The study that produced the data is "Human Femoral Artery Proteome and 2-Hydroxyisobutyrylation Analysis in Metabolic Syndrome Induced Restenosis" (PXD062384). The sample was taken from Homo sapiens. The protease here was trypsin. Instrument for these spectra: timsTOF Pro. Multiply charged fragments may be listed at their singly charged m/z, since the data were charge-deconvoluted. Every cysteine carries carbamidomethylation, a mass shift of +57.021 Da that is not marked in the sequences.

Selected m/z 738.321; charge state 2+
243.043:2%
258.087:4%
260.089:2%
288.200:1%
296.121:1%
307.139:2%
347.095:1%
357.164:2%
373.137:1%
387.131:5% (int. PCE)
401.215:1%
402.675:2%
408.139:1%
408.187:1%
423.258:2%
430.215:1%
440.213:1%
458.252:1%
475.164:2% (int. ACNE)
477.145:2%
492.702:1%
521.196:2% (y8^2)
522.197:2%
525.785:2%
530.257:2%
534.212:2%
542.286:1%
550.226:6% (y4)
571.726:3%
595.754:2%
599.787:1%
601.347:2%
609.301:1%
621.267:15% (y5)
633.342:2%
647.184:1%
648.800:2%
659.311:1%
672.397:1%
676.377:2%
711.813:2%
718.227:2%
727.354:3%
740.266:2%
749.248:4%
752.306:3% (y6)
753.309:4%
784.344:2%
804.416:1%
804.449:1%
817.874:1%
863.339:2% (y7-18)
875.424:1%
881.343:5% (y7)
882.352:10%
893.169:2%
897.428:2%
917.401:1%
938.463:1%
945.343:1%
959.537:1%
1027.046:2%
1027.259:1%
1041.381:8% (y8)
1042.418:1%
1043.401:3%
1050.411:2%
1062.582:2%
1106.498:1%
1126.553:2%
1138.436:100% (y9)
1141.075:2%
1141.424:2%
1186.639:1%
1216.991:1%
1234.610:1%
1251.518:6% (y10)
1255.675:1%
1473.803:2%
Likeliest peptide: (pyro)-QLLPCEMACNEK
Confidence: almost certain, 99%
Monoisotopic mass: 1474.6255 Da
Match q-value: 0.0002
Neutral mass: 1474.627 Da
Residues the ladder does not order: Q1-L2, C9-K12